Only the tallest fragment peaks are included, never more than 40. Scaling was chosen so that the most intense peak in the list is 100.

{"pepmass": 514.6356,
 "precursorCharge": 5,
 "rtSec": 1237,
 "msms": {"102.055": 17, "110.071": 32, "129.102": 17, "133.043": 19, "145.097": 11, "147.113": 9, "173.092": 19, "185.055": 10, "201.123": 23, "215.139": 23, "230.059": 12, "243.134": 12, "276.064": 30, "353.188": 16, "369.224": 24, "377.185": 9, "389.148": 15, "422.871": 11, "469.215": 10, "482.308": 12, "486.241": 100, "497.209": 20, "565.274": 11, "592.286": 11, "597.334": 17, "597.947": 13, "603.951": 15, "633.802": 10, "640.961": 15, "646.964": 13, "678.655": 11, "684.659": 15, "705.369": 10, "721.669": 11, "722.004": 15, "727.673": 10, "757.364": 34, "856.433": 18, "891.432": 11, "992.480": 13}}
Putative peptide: C(cam)DLELETNGRDHHTADLC(cam)REK [99%]
Modifications: carbamidomethylation on C1 and carbamidomethylation on C18 | Monoisotopic mass: 2568.1445 Da | Precursor mass error: -1.1 ppm | Matched intensity: 42% | Cleavages seen: 12 of 20 | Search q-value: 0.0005 | Protein: Protein-glutamine gamma-glutamyltransferase 2 (TGM2, P21980) | Taxon: Homo sapiens | Neutral mass: 2568.142 Da | Order not shown by the fragments: C1-D2, T7-D11, A15-D16, C18-E20
Labelled peaks: 147.113 y1 | 592.286 y4 | 705.369 y5 | 353.188 y5(2+) | 891.432 y7 | 992.480 y8 | 565.274 y9(2+) | 377.185 y9(3+) | 633.802 y10(2+) | 422.871 y10(3+) | 603.951 y15(3+) | 646.964 y16(3+) | 684.659 y17(3+) | 727.673 y18(3+) | 276.064 b2 | 389.148 b3 | 129.102 y1-H2O | 133.043 a1 | 102.055 imm(E) | 110.071 imm(H)

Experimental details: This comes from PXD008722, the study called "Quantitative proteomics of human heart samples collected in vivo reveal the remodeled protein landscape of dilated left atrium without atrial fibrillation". Sampled organism(s): Homo sapiens. Experimental condition: material: right atrium biopsy; clinical group: mitral valve regurgitation; fraction: 3. Cleavage enzyme: trypsin. MS/MS on Q Exactive, fragmentation by HCD.